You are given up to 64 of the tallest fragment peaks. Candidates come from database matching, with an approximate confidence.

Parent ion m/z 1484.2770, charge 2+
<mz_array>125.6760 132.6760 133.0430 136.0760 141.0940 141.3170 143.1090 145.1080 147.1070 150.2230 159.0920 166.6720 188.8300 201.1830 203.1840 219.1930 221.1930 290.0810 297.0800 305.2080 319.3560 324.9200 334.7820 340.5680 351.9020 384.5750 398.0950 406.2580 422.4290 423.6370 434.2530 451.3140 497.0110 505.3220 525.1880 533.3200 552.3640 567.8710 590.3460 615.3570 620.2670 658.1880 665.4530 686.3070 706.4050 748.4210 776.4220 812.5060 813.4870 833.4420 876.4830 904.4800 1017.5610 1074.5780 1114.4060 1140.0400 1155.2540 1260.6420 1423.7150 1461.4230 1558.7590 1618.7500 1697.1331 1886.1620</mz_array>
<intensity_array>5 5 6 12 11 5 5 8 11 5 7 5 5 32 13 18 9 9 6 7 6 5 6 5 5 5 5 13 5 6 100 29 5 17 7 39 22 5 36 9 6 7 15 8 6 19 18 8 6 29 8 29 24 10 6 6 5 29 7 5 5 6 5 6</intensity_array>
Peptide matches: {"(itraq8)-EVGWGALGADYVC(cam)ESTGVFLTK(itraq8)": "very strong, 99%"}
Modified residues: an iTRAQ 8-plex tag on the N-terminus, carbamidomethylation on C13 and an iTRAQ 8-plex tag on K22
Molecular formula: C120[13C]14H207N31[15N]2O40S
Precursor error: +2.9 ppm
Matched intensity: 62%
Cleavages seen: 14 of 21
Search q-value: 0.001
Protein: Glyceraldehyde-3-phosphate dehydrogenase (GapC1, Q9M7R4)
Neutral mass: 2966.539 Da
Order taken from the database: A9-D10, V12-V18
Fragment assignments:
m/z 451.3140: y1
m/z 552.3640: y2
m/z 665.4530: y3
m/z 812.5060: y4
m/z 434.2530: b1
m/z 533.3200: b2
m/z 590.3460: b3
m/z 776.4220: b4
m/z 833.4420: b5
m/z 904.4800: b6
m/z 1017.5610: b7
m/z 1074.5780: b8
m/z 1260.6420: b10
m/z 1423.7150: b11
m/z 406.2580: a1
m/z 505.3220: a2
m/z 748.4210: a4
m/z 876.4830: a6
m/z 290.0810: internal C(cam)E
m/z 133.0430: immonium C(cam)
m/z 136.0760: immonium Y
m/z 159.0920: immonium W

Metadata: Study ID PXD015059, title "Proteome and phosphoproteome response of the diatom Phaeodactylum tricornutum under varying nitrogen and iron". The sample under study is from Phaeodactylum tricornutum. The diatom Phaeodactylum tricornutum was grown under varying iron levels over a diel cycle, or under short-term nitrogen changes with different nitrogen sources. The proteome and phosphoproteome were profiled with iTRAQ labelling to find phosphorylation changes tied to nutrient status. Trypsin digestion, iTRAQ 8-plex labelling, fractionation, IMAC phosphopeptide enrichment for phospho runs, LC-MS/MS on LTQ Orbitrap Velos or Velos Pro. The sample: material: cells. Protease for the digest: trypsin. Tandem mass spectra were obtained on LTQ Orbitrap Velos.